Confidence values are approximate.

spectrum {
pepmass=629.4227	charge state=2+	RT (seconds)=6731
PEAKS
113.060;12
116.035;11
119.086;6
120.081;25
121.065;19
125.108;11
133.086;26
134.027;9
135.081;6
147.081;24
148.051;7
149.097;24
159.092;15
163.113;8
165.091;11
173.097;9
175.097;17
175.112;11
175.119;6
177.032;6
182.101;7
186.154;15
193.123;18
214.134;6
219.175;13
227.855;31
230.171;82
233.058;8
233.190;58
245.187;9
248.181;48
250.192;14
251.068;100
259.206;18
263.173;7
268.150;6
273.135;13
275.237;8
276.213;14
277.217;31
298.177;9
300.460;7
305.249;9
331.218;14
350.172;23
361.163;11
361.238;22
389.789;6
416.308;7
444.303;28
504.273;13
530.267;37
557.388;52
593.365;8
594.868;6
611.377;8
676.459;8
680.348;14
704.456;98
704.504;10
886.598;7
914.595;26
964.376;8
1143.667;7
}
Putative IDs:
* (+229.16)-TIIFPLVIL 98%
Modified residues: a TMT 6/10/11-plex tag on the N-terminus
Mass error: -0.2 ppm
Bond coverage: 6 of 8
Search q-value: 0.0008
From protein: BcDNA.GH02220 (OXA1L, Q9Y171)
Measured neutral mass: 1256.831 Da
Specificity: one end was not made by the enzyme
Order not fixed by the main ion series: P5-L6
Assigned peaks:
- y2, 245.187
- b1, 331.218
- b2, 444.303
- b3, 557.388
- b4, 704.456
- b6, 914.595
- a2, 416.308
- a4, 676.459
- a6, 886.598
- imm(F), 120.081
- intact tag, 230.171

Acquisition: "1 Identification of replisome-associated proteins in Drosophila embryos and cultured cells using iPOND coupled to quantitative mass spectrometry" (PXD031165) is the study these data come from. Species: Drosophila melanogaster. Digest: trypsin. Fragmentation method: HCD.